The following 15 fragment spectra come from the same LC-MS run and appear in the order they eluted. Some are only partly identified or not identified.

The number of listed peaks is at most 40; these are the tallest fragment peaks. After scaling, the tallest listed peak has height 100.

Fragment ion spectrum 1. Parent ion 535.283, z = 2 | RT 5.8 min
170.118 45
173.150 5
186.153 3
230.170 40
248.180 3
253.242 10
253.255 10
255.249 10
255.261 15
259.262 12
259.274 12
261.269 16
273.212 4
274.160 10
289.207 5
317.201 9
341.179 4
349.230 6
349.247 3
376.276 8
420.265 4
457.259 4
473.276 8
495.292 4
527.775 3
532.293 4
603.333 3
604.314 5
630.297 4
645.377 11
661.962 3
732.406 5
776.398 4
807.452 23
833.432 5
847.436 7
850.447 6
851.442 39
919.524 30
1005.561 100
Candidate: no peptide assigned

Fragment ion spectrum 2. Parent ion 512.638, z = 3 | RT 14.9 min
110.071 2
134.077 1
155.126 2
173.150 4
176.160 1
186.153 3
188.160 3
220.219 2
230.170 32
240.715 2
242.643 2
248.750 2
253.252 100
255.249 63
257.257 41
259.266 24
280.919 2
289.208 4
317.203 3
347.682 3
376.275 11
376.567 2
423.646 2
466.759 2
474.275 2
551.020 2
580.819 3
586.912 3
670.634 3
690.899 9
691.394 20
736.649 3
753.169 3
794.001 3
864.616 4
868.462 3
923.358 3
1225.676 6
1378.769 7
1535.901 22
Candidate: unknown

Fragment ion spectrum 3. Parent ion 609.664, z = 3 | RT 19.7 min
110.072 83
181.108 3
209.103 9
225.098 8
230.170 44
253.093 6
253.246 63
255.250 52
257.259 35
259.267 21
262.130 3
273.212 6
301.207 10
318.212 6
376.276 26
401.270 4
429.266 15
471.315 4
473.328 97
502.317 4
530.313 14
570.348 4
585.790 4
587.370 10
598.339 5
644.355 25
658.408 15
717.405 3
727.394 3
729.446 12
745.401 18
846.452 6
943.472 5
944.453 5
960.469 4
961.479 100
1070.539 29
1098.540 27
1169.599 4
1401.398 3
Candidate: (+229.16)-QLNNDM(+15.99)HAAPGGK(+229.16)
P(correct): 40%
Fragment matches: 110.072: immonium H | 230.170: whole tag | 376.276: y1 | 471.315: b2 | 570.348: y4-NH3 | 587.370: y4 | 658.408: y5 | 729.446: y6 | 944.453: b6-NH3 | 961.479: b6 | 1098.540: b7

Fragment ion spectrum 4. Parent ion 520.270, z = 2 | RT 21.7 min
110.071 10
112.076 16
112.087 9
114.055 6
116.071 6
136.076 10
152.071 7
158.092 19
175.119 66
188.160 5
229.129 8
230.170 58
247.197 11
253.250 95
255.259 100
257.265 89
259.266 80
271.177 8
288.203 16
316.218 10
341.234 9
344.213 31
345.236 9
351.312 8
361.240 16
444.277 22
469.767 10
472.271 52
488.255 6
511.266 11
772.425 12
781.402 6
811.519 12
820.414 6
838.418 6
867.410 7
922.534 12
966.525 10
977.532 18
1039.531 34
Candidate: unidentified

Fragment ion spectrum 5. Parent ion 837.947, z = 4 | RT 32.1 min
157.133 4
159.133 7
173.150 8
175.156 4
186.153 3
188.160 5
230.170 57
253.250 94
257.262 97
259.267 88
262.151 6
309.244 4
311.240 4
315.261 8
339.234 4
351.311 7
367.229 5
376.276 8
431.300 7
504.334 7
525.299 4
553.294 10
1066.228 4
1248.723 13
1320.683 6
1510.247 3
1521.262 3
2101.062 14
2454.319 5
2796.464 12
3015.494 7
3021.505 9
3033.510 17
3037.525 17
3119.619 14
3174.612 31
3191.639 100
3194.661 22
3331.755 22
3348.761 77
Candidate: (+229.16)-HGEWRPSYEK(+229.16)QEDEEEK(+229.16)QK(+229.16)
P(correct): 90%
Backbone bonds with an ion: 7 of 18
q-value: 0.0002
Source protein: Convicilin (cvc, Q9M3X6)
Fragment matches: 230.170: whole tag | 339.234: a1 | 367.229: b1 | 376.276: y1 | 431.300: y3²⁺ | 504.334: y2 | 525.299: a3 | 553.294: b3 | 1248.723: y6 | 2101.062: b13 | 2454.319: y14 | 2796.464: y16 | 3348.761: prec

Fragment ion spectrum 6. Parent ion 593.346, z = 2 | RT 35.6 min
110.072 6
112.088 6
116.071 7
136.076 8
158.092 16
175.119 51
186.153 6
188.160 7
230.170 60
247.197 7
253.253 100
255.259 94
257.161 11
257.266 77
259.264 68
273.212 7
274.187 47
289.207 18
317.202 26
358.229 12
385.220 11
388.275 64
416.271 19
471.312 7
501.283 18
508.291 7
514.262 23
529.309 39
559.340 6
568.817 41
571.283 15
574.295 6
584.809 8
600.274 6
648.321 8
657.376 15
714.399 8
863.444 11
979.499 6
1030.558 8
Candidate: (+229.16)-QLADGPSIR
P(correct): 80%
Fragment matches: 112.088: immonium R-NH3 | 158.092: y1-NH3 | 175.119: y1 | 230.170: whole tag | 358.229: b1 | 471.312: b2 | 529.309: y5 | 657.376: b4 | 714.399: b5

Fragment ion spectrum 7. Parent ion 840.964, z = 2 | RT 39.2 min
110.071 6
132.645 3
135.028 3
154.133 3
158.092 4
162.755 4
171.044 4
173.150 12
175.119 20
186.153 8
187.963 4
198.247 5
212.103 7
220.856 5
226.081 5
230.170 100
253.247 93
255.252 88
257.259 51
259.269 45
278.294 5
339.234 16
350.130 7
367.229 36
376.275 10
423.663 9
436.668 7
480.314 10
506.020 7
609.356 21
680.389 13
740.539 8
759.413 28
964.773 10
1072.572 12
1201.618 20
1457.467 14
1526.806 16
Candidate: (+229.16)-HLEALEGAQTNLR
P(correct): 90%
Backbone bonds with an ion: 6 of 12
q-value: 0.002
Source protein: NAD-dependent epimerase/dehydratase domain-containing protein (KIW84_063590, A0A9D4W9Y0)
Fragment matches: 110.071: immonium H | 158.092: y1-NH3 | 175.119: y1 | 230.170: whole tag | 339.234: a1 | 367.229: b1 | 480.314: b2 | 609.356: b3 | 680.389: b4 | 759.413: y7 | 1072.572: y10 | 1201.618: y11

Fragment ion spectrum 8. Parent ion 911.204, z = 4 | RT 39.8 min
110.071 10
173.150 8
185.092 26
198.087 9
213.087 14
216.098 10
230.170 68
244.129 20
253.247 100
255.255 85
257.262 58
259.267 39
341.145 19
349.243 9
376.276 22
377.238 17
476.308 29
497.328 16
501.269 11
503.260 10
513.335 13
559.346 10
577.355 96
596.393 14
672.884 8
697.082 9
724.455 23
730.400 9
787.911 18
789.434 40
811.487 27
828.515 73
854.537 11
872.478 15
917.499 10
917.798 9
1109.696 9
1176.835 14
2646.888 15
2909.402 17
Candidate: (+229.16)-FVTPDQTTTTNTTTTNDDDK(+229.16)NGTSNHK(+229.16)
P(correct): 90%
Backbone bonds with an ion: 8 of 26
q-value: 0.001
Source protein: Uncharacterized protein (KIW84_030996, A0A9D4XUM9)
Fragment matches: 110.071: immonium H | 230.170: whole tag | 341.145: internal PDQ | 349.243: a1 | 376.276: y1 | 377.238: b1 | 476.308: b2 | 513.335: y2 | 559.346: b3-H2O | 577.355: b3 | 789.434: b5 | 872.478: y6 | 917.499: b6

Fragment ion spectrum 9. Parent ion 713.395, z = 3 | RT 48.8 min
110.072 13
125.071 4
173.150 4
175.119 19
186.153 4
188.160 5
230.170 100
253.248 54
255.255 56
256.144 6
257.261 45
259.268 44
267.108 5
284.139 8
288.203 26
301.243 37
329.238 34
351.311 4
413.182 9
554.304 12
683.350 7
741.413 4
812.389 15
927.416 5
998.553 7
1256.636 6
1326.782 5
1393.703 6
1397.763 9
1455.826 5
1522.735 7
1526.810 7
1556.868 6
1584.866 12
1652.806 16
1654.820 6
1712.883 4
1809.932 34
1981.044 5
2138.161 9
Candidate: (+229.16)-VPWEIK(+229.16)DEEHEIR
P(correct): 99%
Backbone bonds with an ion: 10 of 12
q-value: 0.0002
Fragment matches: 110.072: immonium H | 175.119: y1 | 230.170: whole tag | 288.203: y2 | 301.243: a1 | 329.238: b1 | 413.182: internal PWE | 554.304: y4 | 683.350: y5 | 741.413: b4 | 812.389: y6 | 927.416: y7 | 998.553: internal PWEIK(+229.16)D | 1326.782: b7 | 1397.763: y9 | 1455.826: b8 | 1526.810: y10 | 1556.868: a9 | 1584.866: b9 | 1712.883: y11 | 1809.932: y12 | 2138.161: prec

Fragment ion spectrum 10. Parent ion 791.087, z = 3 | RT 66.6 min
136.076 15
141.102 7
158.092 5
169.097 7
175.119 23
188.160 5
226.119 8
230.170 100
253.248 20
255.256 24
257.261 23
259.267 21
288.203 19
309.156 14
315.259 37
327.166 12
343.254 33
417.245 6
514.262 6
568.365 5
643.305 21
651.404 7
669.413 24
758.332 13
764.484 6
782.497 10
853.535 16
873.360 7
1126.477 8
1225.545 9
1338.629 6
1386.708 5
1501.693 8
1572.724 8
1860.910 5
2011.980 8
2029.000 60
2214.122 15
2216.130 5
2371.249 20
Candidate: no confident match

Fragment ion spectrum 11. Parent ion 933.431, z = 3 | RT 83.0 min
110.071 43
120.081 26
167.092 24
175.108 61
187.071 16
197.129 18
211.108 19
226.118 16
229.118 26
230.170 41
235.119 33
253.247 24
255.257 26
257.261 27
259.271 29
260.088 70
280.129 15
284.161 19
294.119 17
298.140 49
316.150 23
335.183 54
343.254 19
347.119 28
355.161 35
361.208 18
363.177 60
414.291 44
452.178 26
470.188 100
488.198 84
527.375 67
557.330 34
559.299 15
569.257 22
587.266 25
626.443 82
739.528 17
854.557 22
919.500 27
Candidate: no reliable match

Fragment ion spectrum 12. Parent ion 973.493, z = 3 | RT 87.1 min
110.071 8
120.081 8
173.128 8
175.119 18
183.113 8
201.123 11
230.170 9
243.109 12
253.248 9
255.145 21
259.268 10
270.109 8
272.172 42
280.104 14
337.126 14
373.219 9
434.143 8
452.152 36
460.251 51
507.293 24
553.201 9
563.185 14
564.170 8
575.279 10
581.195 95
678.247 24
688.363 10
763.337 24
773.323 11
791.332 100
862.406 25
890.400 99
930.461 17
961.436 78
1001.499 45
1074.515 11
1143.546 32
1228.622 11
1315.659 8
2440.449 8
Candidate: none found

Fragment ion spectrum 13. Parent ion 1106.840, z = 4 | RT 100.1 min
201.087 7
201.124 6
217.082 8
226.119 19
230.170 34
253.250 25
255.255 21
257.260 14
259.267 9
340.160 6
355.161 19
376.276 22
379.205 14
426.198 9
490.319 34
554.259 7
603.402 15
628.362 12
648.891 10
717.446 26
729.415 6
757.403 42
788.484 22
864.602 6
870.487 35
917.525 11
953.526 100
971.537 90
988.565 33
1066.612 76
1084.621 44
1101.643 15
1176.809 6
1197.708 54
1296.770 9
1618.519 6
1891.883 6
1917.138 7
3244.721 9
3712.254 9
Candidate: (+229.16)-IGNNEITILVTDAESASDINPQEAQQTLQIAEANLNK(+229.16)
P(correct): 90%
Backbone bonds with an ion: 15 of 36
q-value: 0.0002
Fragment matches: 201.087: internal AE | 201.124: internal VT | 217.082: internal TD | 226.119: internal PQ | 230.170: whole tag | 340.160: internal NPQ | 355.161: internal PQE | 376.276: y1 | 426.198: internal PQEA | 490.319: y2 | 554.259: internal PQEAQ | 603.402: y3 | 628.362: b4 | 717.446: y4 | 757.403: b5 | 788.484: y5 | 870.487: b6 | 917.525: y6 | 953.526: b7-H2O | 971.537: b7 | 988.565: y7 | 1066.612: b8-H2O | 1084.621: b8 | 1101.643: y8 | 1197.708: b9 | 1296.770: b10

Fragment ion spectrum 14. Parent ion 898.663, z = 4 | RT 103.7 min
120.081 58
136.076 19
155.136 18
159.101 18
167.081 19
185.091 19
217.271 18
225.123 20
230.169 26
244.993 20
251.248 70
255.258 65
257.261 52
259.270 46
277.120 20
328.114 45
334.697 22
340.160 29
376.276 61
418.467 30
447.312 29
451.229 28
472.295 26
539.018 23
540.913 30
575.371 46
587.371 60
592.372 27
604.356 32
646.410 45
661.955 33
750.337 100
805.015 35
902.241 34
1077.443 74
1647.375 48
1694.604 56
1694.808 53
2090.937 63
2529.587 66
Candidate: [+229.1629]-LEC[+45.9877]EPDDIC[+45.9877]DFELQAC[+45.9877]DTQPSLIAGAAK[+229.1629]
P(correct): 90%
Source protein: Aspartyl aminopeptidase (KIW84_054054, A0A9D4WUR9)
Fragment matches: 120.081: immonium F | 230.169: whole tag | 328.114: internal PDD | 376.276: y1 | 447.312: y2 | 472.295: b2 | 575.371: y4 | 646.410: y5 | 750.337: b4 | 1077.443: b7

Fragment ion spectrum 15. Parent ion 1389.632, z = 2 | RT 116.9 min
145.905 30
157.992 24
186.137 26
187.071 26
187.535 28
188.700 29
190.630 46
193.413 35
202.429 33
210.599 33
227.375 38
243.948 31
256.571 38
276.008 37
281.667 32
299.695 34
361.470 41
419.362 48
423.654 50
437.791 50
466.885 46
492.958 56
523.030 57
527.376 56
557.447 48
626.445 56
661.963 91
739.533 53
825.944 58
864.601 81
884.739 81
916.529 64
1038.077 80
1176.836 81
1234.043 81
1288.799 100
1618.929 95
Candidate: [+229.1629]-VVVVMEM[+15.9949]VEVEIC[+45.9877]SNMEEIC[+45.9877]R
P(correct): 25%
Competing matches: [+229.1629]-VVVVM[+15.9949]EMVEVEIC[+45.9877]SNMEEIC[+45.9877]R (25%); [+229.1629]-VVVVMEMVEVEIC[+45.9877]SNM[+15.9949]EEIC[+45.9877]R (5%)
Fragment matches (best match): 527.376: b3 | 626.445: b4

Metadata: Sample: Lathyrus oleraceus subsp. oleraceus. Conditions of this sample: material: seed protein isolate. Digest: trypsin. Data were collected on Q Exactive.